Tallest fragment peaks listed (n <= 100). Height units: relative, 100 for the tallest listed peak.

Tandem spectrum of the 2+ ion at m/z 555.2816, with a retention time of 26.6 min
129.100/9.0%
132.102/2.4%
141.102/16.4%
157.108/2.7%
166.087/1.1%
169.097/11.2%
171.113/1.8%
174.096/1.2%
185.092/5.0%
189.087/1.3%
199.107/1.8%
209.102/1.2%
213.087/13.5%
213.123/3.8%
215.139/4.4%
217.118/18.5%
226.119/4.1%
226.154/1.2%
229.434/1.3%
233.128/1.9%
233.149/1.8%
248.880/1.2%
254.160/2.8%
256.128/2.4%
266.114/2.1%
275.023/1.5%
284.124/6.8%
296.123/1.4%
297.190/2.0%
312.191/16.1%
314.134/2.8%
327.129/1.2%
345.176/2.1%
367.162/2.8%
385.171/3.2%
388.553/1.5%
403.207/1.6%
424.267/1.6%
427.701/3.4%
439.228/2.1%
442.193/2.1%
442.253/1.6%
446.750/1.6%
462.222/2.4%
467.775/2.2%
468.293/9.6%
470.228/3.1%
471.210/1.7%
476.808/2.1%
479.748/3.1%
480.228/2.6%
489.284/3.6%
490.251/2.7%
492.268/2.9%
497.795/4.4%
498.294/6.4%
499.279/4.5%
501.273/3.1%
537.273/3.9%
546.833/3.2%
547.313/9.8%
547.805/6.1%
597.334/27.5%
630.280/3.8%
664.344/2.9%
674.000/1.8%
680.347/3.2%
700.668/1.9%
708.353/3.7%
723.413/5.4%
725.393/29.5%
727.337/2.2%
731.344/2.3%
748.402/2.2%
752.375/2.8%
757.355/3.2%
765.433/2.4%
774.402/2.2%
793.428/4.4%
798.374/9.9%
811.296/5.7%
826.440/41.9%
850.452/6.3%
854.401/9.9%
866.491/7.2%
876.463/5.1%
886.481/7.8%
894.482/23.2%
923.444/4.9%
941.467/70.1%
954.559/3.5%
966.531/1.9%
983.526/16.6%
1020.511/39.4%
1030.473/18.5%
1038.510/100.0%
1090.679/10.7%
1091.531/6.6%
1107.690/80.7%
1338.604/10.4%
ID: APDTQERPPV
Confidence: near certain
Other possibilities: none
Modified residues: none
Elemental formula: C47H76N14O17
Theoretical neutral mass: 1108.5513 Da
Precursor mass error: -2.4 ppm
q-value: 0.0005
From protein: Cyclic GMP-AMP synthase (CGAS, Q8N884)
Location: 65-74
Protein's organism: Homo sapiens
Precursor neutral mass: 1108.549 Da
Residues the ladder does not order: A1-P2, P9-V10
Peak assignments: 141.102 -> a2; 169.097 -> b2; 185.092 -> int PD-CO; 213.087 -> int PD; 215.139 -> y2; 254.160 -> int RP; 256.128 -> a3; 266.114 -> b3-H2O; 284.124 -> b3; 296.123 -> int PDT-H2O; 312.191 -> y3; 314.134 -> int PDT; 367.162 -> b4-H2O; 385.171 -> b4; 442.193 -> int PDTQ; 468.293 -> y4; 597.334 -> y5; 725.393 -> y6; 727.337 -> int PDTQER; 798.374 -> b7; 826.440 -> y7; 941.467 -> y8; 1020.511 -> y9-H2O

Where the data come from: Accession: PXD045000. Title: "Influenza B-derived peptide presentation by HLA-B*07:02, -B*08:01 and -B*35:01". Sample source (organism): Homo sapiens. Recorded for this sample: strain: C1R.B*07:02; material: B-lymphoblastoid cells; genotype: transfected with HLA-B*07:02; treatment: uninfected; extract: HLA class I peptides immunopurified with W6/32 antibody; fraction: pool 7. Digestion protocol: none (no protease). Tandem mass spectra were obtained on Q Exactive.